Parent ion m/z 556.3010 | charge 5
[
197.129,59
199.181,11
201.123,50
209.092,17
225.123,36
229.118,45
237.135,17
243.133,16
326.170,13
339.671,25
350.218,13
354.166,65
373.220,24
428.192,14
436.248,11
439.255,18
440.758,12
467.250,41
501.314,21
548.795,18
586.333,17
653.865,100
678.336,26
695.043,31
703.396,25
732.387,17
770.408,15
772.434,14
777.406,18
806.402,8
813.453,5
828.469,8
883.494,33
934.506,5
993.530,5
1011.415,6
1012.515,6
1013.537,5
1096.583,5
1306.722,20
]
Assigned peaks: 197.13 [a2+], 201.12 [VE-CO internal], 225.12 [b2+], 229.12 [VE internal], 237.14 [HV internal], 243.13 [LE internal], 326.17 [a3+], 350.22 [IHV internal], 354.17 [b3+], 373.22 [y3+], 428.19 [PSGW internal], 436.25 [y11+++], 439.26 [a4+], 440.76 [y7++], 467.25 [b4+], 501.31 [y4+], 548.80 [y9++], 653.87 [y11++], 678.34 [b6-NH3+], 695.04 [y18+++], 703.40 [y12++], 828.47 [y14++], 993.53 [y17++], 1096.58 [y9+], 1306.72 [y11+]
Candidate: (pyro)-QLELVEPSGWIHVPLTDNHKKPTR 0.99
Modifications: cyclisation to pyroglutamate on the N-terminus | Calculated mass: 2776.4660 Da | Precursor error: +0.9 ppm | Matched intensity: 77% | Protein's organism: Mus musculus | Neutral mass: 2776.469 Da | Order not shown by the fragments: Q1-L2, V5-E6, S8-W10, I11-H12, P14-L15, T16-D17, N18-K20, P22-R24

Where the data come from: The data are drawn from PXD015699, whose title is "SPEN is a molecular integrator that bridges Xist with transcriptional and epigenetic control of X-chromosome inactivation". The sample was sourced from Mus musculus. Experimental condition: material: nuclear extract; extract: GFP-trap immunoprecipitate. The digestion used trypsin. Acquisition details: instrument Q Exactive HF-X, fragmentation HCD.